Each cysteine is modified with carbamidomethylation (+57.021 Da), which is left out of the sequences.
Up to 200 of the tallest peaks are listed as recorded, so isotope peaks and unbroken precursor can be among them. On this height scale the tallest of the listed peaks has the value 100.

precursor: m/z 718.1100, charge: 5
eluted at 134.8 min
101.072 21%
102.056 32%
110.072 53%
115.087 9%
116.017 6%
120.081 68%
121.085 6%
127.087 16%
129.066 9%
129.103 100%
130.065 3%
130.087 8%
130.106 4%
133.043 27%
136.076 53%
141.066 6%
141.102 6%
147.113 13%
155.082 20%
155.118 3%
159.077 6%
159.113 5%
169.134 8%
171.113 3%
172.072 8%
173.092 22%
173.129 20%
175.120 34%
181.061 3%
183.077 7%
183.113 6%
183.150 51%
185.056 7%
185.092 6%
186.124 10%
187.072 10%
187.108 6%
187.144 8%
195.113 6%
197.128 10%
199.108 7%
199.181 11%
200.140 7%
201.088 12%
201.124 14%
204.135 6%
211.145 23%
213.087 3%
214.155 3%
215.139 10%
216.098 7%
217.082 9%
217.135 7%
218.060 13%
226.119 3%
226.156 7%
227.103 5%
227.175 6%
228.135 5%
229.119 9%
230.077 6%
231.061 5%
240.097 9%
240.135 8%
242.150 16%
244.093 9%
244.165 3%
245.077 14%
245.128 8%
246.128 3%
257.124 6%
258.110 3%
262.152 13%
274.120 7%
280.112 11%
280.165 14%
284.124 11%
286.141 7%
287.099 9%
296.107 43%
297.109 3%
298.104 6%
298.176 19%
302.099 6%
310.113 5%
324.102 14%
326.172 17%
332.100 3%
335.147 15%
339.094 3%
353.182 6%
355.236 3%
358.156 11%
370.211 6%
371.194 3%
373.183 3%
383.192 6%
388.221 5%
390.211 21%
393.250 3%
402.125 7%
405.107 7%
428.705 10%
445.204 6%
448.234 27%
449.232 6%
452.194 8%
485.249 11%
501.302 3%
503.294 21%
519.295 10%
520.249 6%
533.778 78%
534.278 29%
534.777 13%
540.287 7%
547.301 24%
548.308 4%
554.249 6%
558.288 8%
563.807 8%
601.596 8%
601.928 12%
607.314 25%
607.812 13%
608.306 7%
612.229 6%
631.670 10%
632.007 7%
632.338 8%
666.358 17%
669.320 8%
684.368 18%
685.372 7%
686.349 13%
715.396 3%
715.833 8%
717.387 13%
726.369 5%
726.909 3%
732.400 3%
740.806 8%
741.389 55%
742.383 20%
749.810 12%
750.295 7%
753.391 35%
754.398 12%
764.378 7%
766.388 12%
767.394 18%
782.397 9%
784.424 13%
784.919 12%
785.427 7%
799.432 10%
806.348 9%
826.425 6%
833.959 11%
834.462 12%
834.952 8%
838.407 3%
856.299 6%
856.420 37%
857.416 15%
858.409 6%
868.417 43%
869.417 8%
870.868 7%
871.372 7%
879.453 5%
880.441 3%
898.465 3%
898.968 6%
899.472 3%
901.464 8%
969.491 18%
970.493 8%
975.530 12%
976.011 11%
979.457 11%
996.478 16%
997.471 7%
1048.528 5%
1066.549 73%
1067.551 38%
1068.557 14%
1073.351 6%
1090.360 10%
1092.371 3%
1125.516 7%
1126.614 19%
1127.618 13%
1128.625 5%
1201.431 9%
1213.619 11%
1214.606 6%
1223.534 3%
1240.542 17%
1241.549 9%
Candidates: {"CYKCEDCGKPLSIEADDN(+0.98)GCFPLDGHVLCR": 0.95, "CYKCEDCGKPLSIEADDNGCFPLDGHVLCR picked at isotope +1": 0.05}
Mods: deamidation on N18
Calculated mass: 3585.5091 Da
Precursor error: +1.2 ppm
Share of listed intensity explained: 53%
Cleavages seen: 21 of 29
Protein match: Zyxin (ZYX, Q15942)
Protein positions: 534-563
Taxon: Homo sapiens
Neutral mass: 3585.514 Da
Residues the ladder does not order: C1-Y2, E5-D6, C7-G8, P10-S12, A15-D16, D17-N18, G19-C20
Interpreted peaks for the first candidate: 533.78: y9²⁺, 1066.55: y9, 120.08: immonium F, 741.39: y6, 136.08: immonium Y, 110.07: immonium H, 183.15: int. PL-CO, 296.11: a2, 1067.55: y9 13C, 856.42: y7, 175.12: y1, 102.06: immonium E, 534.28: y9²⁺ 13C, 448.23: y3, 133.04: a1, 607.31: y10²⁺, 547.30: y4, 211.15: int. PL, 173.09: int. EA-CO, 173.13: int. LS-CO, 298.18: int. PLS, 684.37: y5, 969.49: y8, 326.17: int. PLD, 335.15: y2, 857.42: y7 13C, 201.12: int. LS, 324.10: b2, 245.08: int. ED, 1068.56: y9 13C2, 280.17: int. PLS-H2O, 607.81: y10²⁺ 13C, 534.78: y9²⁺ 13C2, 218.06: int. CG, 749.81: b12²⁺, 201.09: int. EA, 485.25: y8²⁺, 1213.62: y10, 186.12: int. GK, 428.71: y7²⁺, 187.07: int. AD, 1201.43: b9, 217.08: int. ED-CO, 229.12: int. LD, 806.35: b13²⁺, 715.83: y12²⁺, 740.81: b12-H2O²⁺, 970.49: y8 13C, 452.19: b3, 245.13: int. FP, 685.37: y5 13C, 217.14: int. FP-CO, 871.37: b14²⁺ 13C, 183.08: int. EA-H2O, 870.87: b14²⁺, 226.16: int. KP, 405.11: int. CED, 286.14: y7³⁺, 612.23: b4, 856.30: b6, 298.10: b4-NH3²⁺, 520.25: int. PLDGH, 383.19: int. PLDG, 159.08: int. AD-CO, 554.25: y14³⁺, 302.10: int. ADD, 1073.35: b8, 121.09: immonium F 13C, 183.11: int. LS-H2O, 310.11: int. DGH, 231.06: int. DD, 1048.53: y9-H2O, 548.31: y4 13C, 838.41: y7-H2O, 297.11: a2 13C, 371.19: y6²⁺

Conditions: In terms of species, the sample is from Homo sapiens. PBMCs cultured untreated; cytoplasmic protein fraction isolated, digested and analysed by LC-MS/MS on a Q Exactive high-resolution mass spectrometer. The sample: material: peripheral blood mononuclear cells; treatment: untreated control; extract: cytoplasmic proteins; method: LC-MS/MS, Q Exactive. Protein cleavage by trypsin. The experiment used HCD for fragmentation.